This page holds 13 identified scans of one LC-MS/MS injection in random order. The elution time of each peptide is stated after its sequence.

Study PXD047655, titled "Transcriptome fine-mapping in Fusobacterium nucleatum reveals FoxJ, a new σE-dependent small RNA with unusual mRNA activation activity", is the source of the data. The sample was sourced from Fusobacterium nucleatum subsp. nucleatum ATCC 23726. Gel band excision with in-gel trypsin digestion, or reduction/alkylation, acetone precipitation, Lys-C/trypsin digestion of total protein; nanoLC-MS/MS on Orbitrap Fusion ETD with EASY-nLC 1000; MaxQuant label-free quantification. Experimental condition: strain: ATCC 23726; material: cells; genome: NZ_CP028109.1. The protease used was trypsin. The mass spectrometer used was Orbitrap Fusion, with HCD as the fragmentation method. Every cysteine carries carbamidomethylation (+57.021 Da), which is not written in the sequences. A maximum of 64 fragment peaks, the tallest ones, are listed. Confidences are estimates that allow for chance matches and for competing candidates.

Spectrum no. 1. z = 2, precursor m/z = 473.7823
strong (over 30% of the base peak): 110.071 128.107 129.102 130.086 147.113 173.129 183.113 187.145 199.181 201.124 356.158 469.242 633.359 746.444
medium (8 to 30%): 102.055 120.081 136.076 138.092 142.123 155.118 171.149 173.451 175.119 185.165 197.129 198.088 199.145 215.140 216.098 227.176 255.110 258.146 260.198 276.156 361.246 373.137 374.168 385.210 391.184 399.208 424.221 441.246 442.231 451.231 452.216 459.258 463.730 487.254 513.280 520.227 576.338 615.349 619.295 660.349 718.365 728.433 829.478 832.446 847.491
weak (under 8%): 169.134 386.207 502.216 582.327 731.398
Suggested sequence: VTLGTNTIK
Match confidence: secure
Assigned peaks: {"y1": 147.113, "y2": 260.198, "y3": 361.246, "y5": 576.338, "y6": 633.359, "y7": 746.444, "y8": 847.491, "b2": 201.124, "y1-H2O": 129.102, "y1-NH3": 130.086, "y6-H2O": 615.349, "y7-H2O": 728.433, "y8-H2O": 829.478, "b2-H2O": 183.113, "a2": 173.129, "int(GTNT)": 374.168, "int(LGTN)": 386.207}
RT: 48.8 min

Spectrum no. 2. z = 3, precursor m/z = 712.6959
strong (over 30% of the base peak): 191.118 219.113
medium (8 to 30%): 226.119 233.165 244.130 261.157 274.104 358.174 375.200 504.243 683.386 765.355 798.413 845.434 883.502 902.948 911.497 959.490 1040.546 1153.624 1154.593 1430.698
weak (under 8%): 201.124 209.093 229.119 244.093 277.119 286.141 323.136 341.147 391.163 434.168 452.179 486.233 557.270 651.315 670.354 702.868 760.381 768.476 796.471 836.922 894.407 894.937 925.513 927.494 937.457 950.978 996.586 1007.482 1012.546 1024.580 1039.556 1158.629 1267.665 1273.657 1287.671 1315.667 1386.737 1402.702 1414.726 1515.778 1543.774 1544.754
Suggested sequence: AFLDGIDRIQIENFENNK
Match confidence: secure
Assigned peaks: {"y2": 261.157, "y3": 375.200, "y5": 651.315, "y6": 765.355, "y8": 1007.482, "y11++": 702.868, "y12++": 760.381, "y14++": 845.434, "y15++": 902.948, "y16++": 959.490, "b2": 219.113, "b5": 504.243, "y2-NH3": 244.130, "y3-NH3": 358.174, "y14-NH3++": 836.922, "y16-NH3++": 950.978, "b5-H2O": 486.233, "a2": 191.118, "int(LD-CO)": 201.124, "int(LD)": 229.119, "int(EN)": 244.093, "int(FE)": 277.119, "int(LDG)": 286.141, "int(ENF)": 391.163}
RT: 101.0 min

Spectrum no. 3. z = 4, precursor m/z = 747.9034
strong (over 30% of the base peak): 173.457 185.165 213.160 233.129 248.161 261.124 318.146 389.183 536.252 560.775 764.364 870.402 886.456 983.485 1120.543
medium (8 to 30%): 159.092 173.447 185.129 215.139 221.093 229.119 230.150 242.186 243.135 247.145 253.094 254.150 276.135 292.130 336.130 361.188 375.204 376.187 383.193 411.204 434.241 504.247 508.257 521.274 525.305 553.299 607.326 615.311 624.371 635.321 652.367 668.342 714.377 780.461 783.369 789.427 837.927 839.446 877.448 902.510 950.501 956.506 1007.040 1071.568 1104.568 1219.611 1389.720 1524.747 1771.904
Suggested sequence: VLPYGAFVEIKPGVEGLVHISDFSWTK
Match confidence: secure
Assigned peaks: {"y2": 248.161, "y3": 434.241, "y4": 521.274, "y5": 668.342, "y6": 783.369, "y7": 870.402, "y8": 983.485, "y9": 1120.543, "y9++": 560.775, "y10": 1219.611, "y12": 1389.720, "y15++": 837.927, "y16": 1771.904, "y16++": 886.456, "y17++": 950.501, "y18++": 1007.040, "y19++": 1071.568, "y23+++": 839.446, "b2": 213.160, "y2-H2O": 230.150, "y4-NH3": 504.247, "y16-H2O++": 877.448, "a2": 185.165, "int(EI-CO)": 215.139, "int(YG)": 221.093, "int(VE)": 229.119, "int(PY-CO)": 233.129, "int(IK)": 242.186, "int(EI)": 243.135, "int(FV)": 247.145, "int(PGV)": 254.150, "int(PY)": 261.124, "int(GAF)": 276.135, "int(YGA)": 292.130, "int(PYG)": 318.146, "int(GAFV)": 375.204, "int(FVE)": 376.187, "int(PGVE)": 383.193, "int(PYGA)": 389.183, "int(PYGAF)": 536.252, "int(PGVEGL)": 553.299, "int(PYGAFV)": 635.321, "immonium W": 159.092}
RT: 121.7 min

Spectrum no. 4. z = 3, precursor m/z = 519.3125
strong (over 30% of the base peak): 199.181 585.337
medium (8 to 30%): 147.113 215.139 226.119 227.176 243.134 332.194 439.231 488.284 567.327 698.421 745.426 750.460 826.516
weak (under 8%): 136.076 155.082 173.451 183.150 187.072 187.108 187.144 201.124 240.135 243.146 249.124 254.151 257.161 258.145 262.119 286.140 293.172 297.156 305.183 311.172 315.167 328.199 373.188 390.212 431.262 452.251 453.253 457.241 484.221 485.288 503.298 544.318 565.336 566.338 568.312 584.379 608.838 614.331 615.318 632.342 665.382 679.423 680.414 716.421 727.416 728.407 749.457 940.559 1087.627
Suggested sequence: LILEFNKLPGVGQK
Match confidence: secure
Assigned peaks: {"y1": 147.113, "y3": 332.194, "y4": 431.262, "y5": 488.284, "y6": 585.337, "y6++": 293.172, "y7": 698.421, "y8": 826.516, "y9": 940.559, "y10": 1087.627, "y10++": 544.318, "y11++": 608.838, "y12++": 665.382, "b2": 227.176, "y2-H2O": 257.161, "y2-NH3": 258.145, "y3-NH3": 315.167, "y6-NH3": 568.312, "a2": 199.181, "int(PG)": 155.082, "int(LE-CO)": 215.139, "int(LE)": 243.134, "int(NK)": 243.146, "int(PGV)": 254.151, "int(FN)": 262.119, "int(PGVG)": 311.172, "int(FNK)": 390.212, "int(PGVGQ)": 439.231, "int(FNKL)": 503.298}
RT: 92.7 min

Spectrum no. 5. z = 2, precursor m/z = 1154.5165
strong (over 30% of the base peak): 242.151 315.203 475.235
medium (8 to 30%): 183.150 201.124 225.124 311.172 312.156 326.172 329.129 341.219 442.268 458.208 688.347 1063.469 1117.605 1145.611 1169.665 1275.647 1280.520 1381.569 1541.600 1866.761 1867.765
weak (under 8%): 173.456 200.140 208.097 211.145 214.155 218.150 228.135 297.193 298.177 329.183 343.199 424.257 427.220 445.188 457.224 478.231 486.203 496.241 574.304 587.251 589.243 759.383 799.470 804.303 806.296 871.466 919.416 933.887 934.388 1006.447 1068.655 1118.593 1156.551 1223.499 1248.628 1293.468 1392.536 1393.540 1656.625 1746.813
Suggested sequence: IQVTPLDCTGCGSCANVCPAK
Match confidence: secure
Assigned peaks: {"y2": 218.150, "y3": 315.203, "y4": 475.235, "y5": 574.304, "y6": 688.347, "y7": 759.383, "y8": 919.416, "y9": 1006.447, "y10": 1063.469, "y11": 1223.499, "y12": 1280.520, "y13": 1381.569, "y14": 1541.600, "y15": 1656.625, "y17": 1866.761, "y17++": 933.887, "b2": 242.151, "b3": 341.219, "b4": 442.268, "y2-H2O": 200.140, "y2-NH3": 201.124, "y3-H2O": 297.193, "y3-NH3": 298.177, "y4-H2O": 457.224, "y4-NH3": 458.208, "b2-NH3": 225.124, "b4-H2O": 424.257, "a2": 214.155, "int(PL-CO)": 183.150, "int(PL)": 211.145, "int(QV)": 228.135, "int(QVT-H2O)": 311.172, "int(PLD)": 326.172, "int(CPA)": 329.129, "int(QVT)": 329.183, "int(TPLD)": 427.220, "int(CANV)": 445.188, "int(PLDC)": 486.203, "int(PLDCT)": 587.251, "y17++ iso1": 934.388, "y17 iso1": 1867.765}
RT: 67.4 min

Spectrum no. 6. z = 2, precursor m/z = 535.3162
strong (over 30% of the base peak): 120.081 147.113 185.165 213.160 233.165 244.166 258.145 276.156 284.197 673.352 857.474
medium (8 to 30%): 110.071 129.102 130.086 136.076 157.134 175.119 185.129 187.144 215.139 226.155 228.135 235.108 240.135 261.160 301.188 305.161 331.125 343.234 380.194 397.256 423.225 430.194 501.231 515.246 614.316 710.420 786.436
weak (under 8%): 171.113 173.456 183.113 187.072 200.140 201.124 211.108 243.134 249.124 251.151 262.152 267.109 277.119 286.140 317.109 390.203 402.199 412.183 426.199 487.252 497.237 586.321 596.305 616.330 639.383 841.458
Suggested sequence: IVAIGSGEVPK
Match confidence: secure
Assigned peaks: {"y1": 147.113, "y2": 244.166, "y3": 343.234, "y6": 616.330, "y7": 673.352, "y8": 786.436, "y9": 857.474, "b2": 213.160, "b3": 284.197, "y1-H2O": 129.102, "y1-NH3": 130.086, "y2-H2O": 226.155, "a2": 185.165, "int(AI-CO)": 157.134, "int(VA)": 171.113, "int(AI)": 185.129, "int(GE)": 187.072, "int(IGS-H2O)": 240.135, "int(IGS)": 258.145, "int(GEV)": 286.140, "int(GSGE)": 331.125}
RT: 58.3 min

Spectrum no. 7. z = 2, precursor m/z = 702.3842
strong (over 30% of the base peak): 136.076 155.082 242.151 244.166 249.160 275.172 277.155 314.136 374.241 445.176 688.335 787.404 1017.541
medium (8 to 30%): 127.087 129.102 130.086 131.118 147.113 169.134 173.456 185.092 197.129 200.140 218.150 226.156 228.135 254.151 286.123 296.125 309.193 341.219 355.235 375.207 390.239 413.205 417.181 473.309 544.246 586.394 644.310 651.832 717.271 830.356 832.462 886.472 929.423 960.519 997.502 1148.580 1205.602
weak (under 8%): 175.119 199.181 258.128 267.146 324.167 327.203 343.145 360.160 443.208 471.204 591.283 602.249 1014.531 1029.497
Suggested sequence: YLLQVVPSEMPK
Match confidence: secure
Assigned peaks: {"y1": 147.113, "y2": 244.166, "y3": 375.207, "y5": 591.283, "y6": 688.335, "y7": 787.404, "y8": 886.472, "y9": 1014.531, "b2": 277.155, "b3": 390.239, "y1-H2O": 129.102, "y1-NH3": 130.086, "y2-H2O": 226.156, "y9-NH3": 997.502, "a2": 249.160, "int(PSE-H2O)": 296.125, "int(PSE)": 314.136, "int(QVV)": 327.203, "int(LQV)": 341.219, "int(LLQ)": 355.235, "int(VPSE)": 413.205, "int(PSEM)": 445.176, "immonium Y": 136.076}
RT: 90.9 min

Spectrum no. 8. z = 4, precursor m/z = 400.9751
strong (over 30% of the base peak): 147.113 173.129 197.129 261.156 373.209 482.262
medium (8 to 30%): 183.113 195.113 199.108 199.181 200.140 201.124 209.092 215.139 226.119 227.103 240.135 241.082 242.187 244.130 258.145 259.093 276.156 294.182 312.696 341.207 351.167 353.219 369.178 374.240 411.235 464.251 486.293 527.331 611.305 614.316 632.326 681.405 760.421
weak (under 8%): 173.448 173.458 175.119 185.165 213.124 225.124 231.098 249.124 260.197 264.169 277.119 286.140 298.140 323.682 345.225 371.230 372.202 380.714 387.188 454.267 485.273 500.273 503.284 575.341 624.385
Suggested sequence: EIKEEVLKEEINK
Match confidence: probable
Assigned peaks: {"y1": 147.113, "y2": 261.156, "y3": 374.240, "y4": 503.284, "y5": 632.326, "y6": 760.421, "y6++": 380.714, "b3": 371.230, "b4": 500.273, "y2-NH3": 244.130, "y4-H2O": 485.273, "y6-NH3++": 372.202, "b2-H2O": 225.124, "b3-H2O": 353.219, "b4-H2O": 482.262, "b5-H2O": 611.305, "a2": 215.139, "int(KEE-H2O)": 369.178, "int(KEE)": 387.188}
RT: 55.9 min

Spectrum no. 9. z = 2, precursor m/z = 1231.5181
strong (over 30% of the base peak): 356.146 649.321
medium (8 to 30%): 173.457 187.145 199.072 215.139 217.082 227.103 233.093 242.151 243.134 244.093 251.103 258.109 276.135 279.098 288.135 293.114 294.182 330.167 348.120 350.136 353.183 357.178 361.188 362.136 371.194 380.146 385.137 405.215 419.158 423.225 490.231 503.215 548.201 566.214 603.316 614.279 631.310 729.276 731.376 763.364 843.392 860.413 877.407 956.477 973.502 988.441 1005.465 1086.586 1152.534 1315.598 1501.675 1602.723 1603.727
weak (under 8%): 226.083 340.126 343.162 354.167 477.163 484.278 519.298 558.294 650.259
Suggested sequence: ADYSEYMTWYFQNNPEEFK
Match confidence: secure
Assigned peaks: {"y2": 294.182, "y3": 423.225, "y5": 649.321, "y6": 763.364, "y7": 877.407, "y8": 1005.465, "y9": 1152.534, "y10": 1315.598, "y11": 1501.675, "y12": 1602.723, "b3": 350.136, "b5": 566.214, "b6": 729.276, "y3-H2O": 405.215, "y5-H2O": 631.310, "y8-NH3": 988.441, "b4-H2O": 419.158, "b5-H2O": 548.201, "int(SE-H2O)": 199.072, "int(SE)": 217.082, "int(PE)": 227.103, "int(YS-H2O)": 233.093, "int(YS)": 251.103, "int(FQ)": 276.135, "int(DY)": 279.098, "int(TW)": 288.135, "int(EY)": 293.114, "int(PEE)": 356.146, "int(YSE-H2O)": 362.136, "int(YSE)": 380.146, "int(PEEF)": 503.215, "y12 iso1": 1603.727}
RT: 112.4 min

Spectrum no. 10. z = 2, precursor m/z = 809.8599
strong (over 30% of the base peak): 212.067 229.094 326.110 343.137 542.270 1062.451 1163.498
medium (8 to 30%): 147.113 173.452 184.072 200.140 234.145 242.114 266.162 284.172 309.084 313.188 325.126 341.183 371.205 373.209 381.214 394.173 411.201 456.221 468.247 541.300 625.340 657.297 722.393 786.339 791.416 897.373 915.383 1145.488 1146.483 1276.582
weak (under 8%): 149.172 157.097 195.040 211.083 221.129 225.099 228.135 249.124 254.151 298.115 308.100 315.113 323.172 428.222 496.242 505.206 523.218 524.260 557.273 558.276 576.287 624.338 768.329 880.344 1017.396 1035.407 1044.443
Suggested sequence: NNNITFEEDGNSHK
Match confidence: secure
Assigned peaks: {"y1": 147.113, "y2": 284.172, "y3": 371.205, "y5": 542.270, "y6": 657.297, "y7": 786.339, "y8": 915.383, "y9": 1062.451, "y10": 1163.498, "y11": 1276.582, "b2": 229.094, "b3": 343.137, "b4": 456.221, "b5": 557.273, "y2-H2O": 266.162, "y5-H2O": 524.260, "y7-H2O": 768.329, "y8-H2O": 897.373, "y9-H2O": 1044.443, "y9-NH3++": 523.218, "y10-H2O": 1145.488, "y10-NH3": 1146.483, "b2-H2O": 211.083, "b2-NH3": 212.067, "b3-H2O": 325.126, "b3-NH3": 326.110, "int(NI-CO)": 200.140, "int(TF-CO)": 221.129, "int(SH)": 225.099, "int(NI)": 228.135, "int(TF)": 249.124}
RT: 41.7 min

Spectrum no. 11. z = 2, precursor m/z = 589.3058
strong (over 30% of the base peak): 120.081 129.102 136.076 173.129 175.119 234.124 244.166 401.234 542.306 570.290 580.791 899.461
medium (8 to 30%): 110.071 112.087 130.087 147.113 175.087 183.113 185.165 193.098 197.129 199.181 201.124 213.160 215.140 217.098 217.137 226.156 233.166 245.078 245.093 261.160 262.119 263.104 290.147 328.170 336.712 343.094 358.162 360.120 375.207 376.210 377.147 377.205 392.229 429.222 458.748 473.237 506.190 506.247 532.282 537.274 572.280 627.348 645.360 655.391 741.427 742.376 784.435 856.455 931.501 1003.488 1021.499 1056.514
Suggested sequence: NFDEIIRDR
Match confidence: probable
Assigned peaks: {"y1": 175.119, "y2": 290.147, "y5++": 336.712, "y6++": 401.234, "y7++": 458.748, "y8++": 532.282, "b2": 262.119, "b3": 377.147, "b4": 506.190, "b8": 1003.488, "y3-NH3": 429.222, "y4-NH3": 542.306, "y5-NH3": 655.391, "y6-NH3": 784.435, "y6-H2O++": 392.229, "y7-NH3": 899.461, "b2-NH3": 245.093, "b3-NH3": 360.120, "a2": 234.124, "precursor-NH3++": 580.791, "int(DE)": 245.078, "int(FD)": 263.104, "int(DEI)": 358.162, "immonium R-NH3": 112.087, "immonium F": 120.081}
RT: 64.0 min

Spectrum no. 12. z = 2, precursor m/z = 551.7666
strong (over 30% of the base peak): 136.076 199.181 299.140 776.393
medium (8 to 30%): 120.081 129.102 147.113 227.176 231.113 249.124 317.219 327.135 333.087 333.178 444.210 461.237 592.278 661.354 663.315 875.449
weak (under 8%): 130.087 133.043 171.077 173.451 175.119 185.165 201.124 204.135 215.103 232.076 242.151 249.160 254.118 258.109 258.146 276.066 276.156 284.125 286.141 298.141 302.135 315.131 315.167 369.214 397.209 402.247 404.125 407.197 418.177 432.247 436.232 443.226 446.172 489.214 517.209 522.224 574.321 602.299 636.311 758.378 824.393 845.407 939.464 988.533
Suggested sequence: YYLACDGIK
Match confidence: secure
Assigned peaks: {"y1": 147.113, "y3": 317.219, "y4": 432.247, "y5": 592.278, "y6": 663.315, "y7": 776.393, "y8": 939.464, "b2": 327.135, "y1-H2O": 129.102, "y1-NH3": 130.087, "a2": 299.140, "int(AC)": 232.076, "int(CD)": 276.066, "int(DGI)": 286.141, "int(CDG)": 333.087, "int(ACDG)": 404.125, "int(CDGI)": 446.172, "immonium C(cam)": 133.043, "immonium Y": 136.076}
Probably co-isolated: LLVDSIQEGK, 2+, precursor 551.31. Ions: y2 204.135, b2 227.176, y3 333.178, y4 461.237, y5 574.321, y6 661.354, y8 875.449, y9 988.533
RT: 62.0 min

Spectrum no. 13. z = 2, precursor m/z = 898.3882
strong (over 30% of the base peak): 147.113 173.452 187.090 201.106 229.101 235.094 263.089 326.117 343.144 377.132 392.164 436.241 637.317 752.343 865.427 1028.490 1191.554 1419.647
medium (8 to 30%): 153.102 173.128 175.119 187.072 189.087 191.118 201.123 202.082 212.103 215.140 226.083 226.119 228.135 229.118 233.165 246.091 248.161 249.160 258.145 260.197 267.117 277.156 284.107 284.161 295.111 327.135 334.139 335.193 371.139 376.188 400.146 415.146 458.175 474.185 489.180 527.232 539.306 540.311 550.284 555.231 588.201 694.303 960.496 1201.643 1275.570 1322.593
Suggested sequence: MMNPMYYIDSNTSTK
Match confidence: secure
Assigned peaks: {"y1": 147.113, "y2": 248.161, "y3": 335.193, "y4": 436.241, "y5": 550.284, "y6": 637.317, "y7": 752.343, "y8": 865.427, "y9": 1028.490, "y10": 1191.554, "y11": 1322.593, "y12": 1419.647, "b2": 263.089, "b3": 377.132, "b4": 474.185, "b5-NH3": 588.201, "a2": 235.094, "int(TS)": 189.087, "int(PM-CO)": 201.106, "int(ID-CO)": 201.123, "int(SN)": 202.082, "int(NP)": 212.103, "int(PM)": 229.101, "int(ID)": 229.118, "int(MN)": 246.091, "int(YI-CO)": 249.160, "int(MY-CO)": 267.117, "int(YI)": 277.156, "int(MY)": 295.111, "int(YY)": 327.135, "int(MNP)": 343.144, "int(PMY)": 392.164, "int(MYY)": 458.175, "int(PMYY)": 555.231}
RT: 94.5 min